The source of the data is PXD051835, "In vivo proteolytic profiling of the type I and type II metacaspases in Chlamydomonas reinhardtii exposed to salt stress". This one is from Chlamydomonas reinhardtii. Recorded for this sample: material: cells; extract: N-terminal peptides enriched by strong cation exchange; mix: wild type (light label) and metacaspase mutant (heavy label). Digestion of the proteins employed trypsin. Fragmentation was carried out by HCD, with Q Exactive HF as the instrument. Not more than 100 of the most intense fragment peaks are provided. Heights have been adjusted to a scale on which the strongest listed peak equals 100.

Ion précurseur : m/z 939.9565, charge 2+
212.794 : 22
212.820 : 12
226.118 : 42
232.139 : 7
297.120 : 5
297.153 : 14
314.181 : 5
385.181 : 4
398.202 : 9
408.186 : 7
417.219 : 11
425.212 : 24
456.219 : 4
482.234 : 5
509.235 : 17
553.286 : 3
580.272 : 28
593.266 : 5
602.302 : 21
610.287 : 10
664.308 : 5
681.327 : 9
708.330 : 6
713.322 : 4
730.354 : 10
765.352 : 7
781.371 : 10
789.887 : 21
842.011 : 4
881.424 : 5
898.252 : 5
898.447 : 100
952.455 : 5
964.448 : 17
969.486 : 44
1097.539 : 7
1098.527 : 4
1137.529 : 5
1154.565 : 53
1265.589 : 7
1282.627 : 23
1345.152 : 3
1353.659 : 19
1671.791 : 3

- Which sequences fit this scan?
  QTAPQAQGQAPAQGQGQGR (very strong, 99%)

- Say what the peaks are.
  898.45 y9
1154.57 y12
969.49 y10
226.12 int PQ
580.27 b6-NH3
425.21 int PQAQ
1282.63 y13
602.30 y6
789.89 y16++
1353.66 y14
509.24 b5-NH3
964.45 b10-NH3
297.15 int APQ
417.22 y4
730.35 y7
781.37 y16-NH3++
398.20 b4
1097.54 y11
1265.59 y13-NH3
232.14 y2
765.35 b8-NH3
708.33 b7-NH3
482.23 int PQAQG
1137.53 y12-NH3
881.42 y9-NH3
952.46 y10-NH3
385.18 int QAQG
713.32 y7-NH3

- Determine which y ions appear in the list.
  y2, y4, y6, y7, y9, y10, y11, y12, y13, y14 and y16.